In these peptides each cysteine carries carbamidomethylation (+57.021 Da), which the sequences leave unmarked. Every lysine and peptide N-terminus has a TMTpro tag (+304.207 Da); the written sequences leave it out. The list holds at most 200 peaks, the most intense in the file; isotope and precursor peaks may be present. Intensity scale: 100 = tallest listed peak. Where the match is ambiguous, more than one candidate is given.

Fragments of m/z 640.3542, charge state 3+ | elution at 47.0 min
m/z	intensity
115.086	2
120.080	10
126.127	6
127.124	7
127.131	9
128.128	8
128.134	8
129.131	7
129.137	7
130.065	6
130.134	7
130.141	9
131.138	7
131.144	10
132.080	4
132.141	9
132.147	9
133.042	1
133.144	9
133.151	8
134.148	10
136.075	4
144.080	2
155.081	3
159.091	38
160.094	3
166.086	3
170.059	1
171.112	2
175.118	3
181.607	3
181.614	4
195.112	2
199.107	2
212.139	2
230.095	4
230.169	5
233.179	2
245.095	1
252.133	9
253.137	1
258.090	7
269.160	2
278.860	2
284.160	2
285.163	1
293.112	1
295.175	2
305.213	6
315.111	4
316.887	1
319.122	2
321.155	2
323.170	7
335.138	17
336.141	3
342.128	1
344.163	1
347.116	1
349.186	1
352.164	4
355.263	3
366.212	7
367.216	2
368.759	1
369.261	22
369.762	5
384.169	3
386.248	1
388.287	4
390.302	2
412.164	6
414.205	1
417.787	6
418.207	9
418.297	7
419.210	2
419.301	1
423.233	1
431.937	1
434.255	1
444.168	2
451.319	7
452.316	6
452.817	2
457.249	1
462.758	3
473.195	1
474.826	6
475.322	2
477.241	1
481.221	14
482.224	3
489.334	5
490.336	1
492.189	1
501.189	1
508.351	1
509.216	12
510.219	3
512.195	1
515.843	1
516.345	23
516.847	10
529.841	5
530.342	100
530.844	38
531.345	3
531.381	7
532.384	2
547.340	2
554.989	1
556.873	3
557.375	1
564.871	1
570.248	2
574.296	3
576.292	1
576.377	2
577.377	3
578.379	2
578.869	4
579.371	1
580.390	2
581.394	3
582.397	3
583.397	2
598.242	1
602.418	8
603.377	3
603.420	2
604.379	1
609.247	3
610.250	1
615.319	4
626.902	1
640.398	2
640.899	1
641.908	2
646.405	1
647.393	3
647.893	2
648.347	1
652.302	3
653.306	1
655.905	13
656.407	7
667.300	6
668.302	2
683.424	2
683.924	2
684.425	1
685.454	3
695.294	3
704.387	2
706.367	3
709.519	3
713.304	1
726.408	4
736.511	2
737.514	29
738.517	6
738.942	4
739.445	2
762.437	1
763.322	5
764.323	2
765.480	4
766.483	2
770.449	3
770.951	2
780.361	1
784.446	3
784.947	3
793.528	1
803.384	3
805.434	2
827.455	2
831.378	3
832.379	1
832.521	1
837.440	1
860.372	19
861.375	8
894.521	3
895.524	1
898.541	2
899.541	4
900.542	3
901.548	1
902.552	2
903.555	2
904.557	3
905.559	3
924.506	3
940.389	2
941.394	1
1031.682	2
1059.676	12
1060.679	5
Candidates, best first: {"KPPQPPGPCWF": "99%"}
Mods: only the fixed ones | Elemental formula: C79[13C]14H137N17[15N]4O20S | Explained intensity: 60% | Species: Homo sapiens | Measured neutral mass: 1918.041 Da | Order not shown by the fragments: P3-Q4, P6-G7
Annotated peaks:
  120.080 imm. F
  126.127 tag reporter
  127.124 tag reporter
  127.131 tag reporter
  128.128 tag reporter
  128.134 tag reporter
  129.131 tag reporter
  129.137 tag reporter
  130.134 tag reporter
  130.141 tag reporter
  131.138 tag reporter
  131.144 tag reporter
  132.141 tag reporter
  132.147 tag reporter
  133.042 imm. C(cam)
  133.144 tag reporter
  133.151 tag reporter
  134.148 tag reporter
  155.081 internal-PG
  159.091 imm. W
  160.094 imm. W 13C
  166.086 y1
  195.112 internal-PP
  230.095 internal-PC-CO
  252.133 internal-PPG
  253.137 internal-PPG 13C
  258.090 internal-PC
  305.213 cleaved tag
  315.111 internal-GPC
  319.122 internal-CW-CO
  323.170 internal-PPQ
  347.116 internal-CW
  349.186 internal-PPGP
  352.164 y2
  369.261 b1 2+
  369.762 b1 2+ 13C
  412.164 internal-PGPC
  417.787 b2 2+
  444.168 internal-PCW
  477.241 internal-PQPPG
  501.189 internal-GPCW
  509.216 internal-PPGPC
  510.219 internal-PPGPC 13C
  512.195 y3
  530.342 b4 2+
  530.844 b4 2+ 13C
  531.345 b4 2+ 13C2
  574.296 internal-PPQPPG
  578.869 b5 2+
  579.371 b5 2+ 13C
  598.242 internal-PGPCW
  609.247 y4
  610.250 y4 13C
  647.393 b7-NH3 2+
  647.893 b7-NH3 2+ 13C
  655.905 b7 2+
  656.407 b7 2+ 13C
  695.294 internal-PPGPCW
  709.519 a1
  737.514 b1
  738.517 b1 13C
  763.322 y6
  764.323 y6 13C
  784.446 b9 2+
  784.947 b9 2+ 13C
  860.372 y7
  861.375 y7 13C
  1031.682 a4
  1059.676 b4
  1060.679 b4 13C

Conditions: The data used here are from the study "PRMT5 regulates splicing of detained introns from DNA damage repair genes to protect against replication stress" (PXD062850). The sample was taken from Homo sapiens. The sample: material: Merkel cell carcinoma cells. Digested with trypsin. These are HCD spectra acquired on Orbitrap Eclipse.